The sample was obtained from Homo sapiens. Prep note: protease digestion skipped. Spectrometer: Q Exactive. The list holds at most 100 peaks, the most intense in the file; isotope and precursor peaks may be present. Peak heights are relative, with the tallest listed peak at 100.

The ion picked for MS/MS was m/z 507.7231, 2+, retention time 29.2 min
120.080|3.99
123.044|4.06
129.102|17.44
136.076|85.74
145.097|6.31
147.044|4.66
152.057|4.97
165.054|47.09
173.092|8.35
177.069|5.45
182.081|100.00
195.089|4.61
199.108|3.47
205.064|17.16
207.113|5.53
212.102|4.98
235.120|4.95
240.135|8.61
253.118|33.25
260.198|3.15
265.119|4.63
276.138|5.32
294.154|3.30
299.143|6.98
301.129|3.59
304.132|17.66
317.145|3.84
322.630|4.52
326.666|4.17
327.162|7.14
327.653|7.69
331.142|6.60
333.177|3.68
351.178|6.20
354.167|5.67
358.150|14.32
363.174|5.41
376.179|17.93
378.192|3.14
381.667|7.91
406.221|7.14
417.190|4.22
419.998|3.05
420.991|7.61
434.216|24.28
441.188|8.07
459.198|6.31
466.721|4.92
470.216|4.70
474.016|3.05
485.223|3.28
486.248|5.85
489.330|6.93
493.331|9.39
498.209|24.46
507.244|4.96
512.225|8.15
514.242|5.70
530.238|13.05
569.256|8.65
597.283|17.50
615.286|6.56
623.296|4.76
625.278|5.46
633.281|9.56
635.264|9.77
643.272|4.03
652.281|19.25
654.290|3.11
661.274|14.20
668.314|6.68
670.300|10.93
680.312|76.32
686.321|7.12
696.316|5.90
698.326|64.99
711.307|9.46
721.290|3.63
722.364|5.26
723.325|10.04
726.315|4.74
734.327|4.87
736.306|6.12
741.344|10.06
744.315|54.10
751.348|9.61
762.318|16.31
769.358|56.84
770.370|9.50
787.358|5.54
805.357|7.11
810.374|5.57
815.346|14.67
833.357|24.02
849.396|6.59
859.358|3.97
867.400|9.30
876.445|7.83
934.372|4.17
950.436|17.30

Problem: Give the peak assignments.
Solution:
y1 +Y: 182.081
y2 +A: 253.118
y3 +T: 354.167
y5 +HY: 654.290
y5(2+): 327.653
y6 +G: 711.307
y7 +V: 810.374
y8 +G: 867.400
b2 +M(+15.99)G: 205.064
b3 +V: 304.132
b5 +GH: 498.209
b6 +Y: 661.274
b6(2+): 331.142
b7 +T: 762.318
b7(2+): 381.667
b8 +A: 833.357
b8(2+): 417.190
y8-H2O: 849.396
b3-CH4SO: 240.135
b5-CH4SO: 434.216
b6-H2O: 643.272
b7-CH4SO: 698.326
b7-H2O: 744.315
b8-CH4SO: 769.358
b8-H2O: 815.346
a2: 177.069
a3: 276.138
a5: 470.216
a6: 633.281
a7: 734.327
int VGH: 294.154
int GVGH: 351.178
int GHY: 358.150
int GHYT: 459.198
imm(Y): 136.076

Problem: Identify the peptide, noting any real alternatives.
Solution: M(+15.99)GVGHYTAY (99%)

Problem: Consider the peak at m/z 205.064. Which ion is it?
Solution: The m/z 205.064 peak is b2, meaning the first 2 residues (MG), charge 1+.

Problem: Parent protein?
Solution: Ubiquitin carboxyl-terminal hydrolase 4 (USP4, Q13107), residues 877 to 885.

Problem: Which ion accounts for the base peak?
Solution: m/z 182.081, ion y1, the last residue (Y), charge 1+.

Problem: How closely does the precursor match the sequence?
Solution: theoretical_mz=507.7211; error=+3.9 ppm.